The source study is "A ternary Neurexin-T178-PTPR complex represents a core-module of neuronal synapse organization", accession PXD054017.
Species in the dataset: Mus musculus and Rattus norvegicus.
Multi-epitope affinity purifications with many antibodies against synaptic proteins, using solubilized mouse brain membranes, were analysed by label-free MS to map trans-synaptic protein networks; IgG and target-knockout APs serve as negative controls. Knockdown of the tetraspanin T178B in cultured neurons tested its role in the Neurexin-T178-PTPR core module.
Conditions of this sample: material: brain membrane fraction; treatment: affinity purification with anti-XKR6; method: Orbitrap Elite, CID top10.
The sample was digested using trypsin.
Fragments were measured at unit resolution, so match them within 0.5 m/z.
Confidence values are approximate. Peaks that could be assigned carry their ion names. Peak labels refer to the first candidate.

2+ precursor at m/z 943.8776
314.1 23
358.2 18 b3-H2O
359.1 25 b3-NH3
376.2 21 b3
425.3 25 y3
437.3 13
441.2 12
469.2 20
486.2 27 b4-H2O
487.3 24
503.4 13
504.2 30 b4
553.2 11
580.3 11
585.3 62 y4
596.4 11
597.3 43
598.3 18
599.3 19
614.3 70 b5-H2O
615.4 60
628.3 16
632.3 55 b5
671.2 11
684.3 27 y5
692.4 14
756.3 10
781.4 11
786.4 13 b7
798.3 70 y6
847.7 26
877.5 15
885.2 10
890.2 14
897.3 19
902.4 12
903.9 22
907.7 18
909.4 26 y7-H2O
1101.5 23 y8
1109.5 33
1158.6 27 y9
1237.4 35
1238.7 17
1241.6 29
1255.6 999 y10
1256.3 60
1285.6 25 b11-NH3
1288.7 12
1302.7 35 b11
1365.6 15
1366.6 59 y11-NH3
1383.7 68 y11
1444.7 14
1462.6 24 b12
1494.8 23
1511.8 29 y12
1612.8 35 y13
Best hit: C(+57.02)NTQQPGC(+71.04)ENVC(+57.02)YDK
Conf.: moderate, 75%
Lower-ranked matches: none found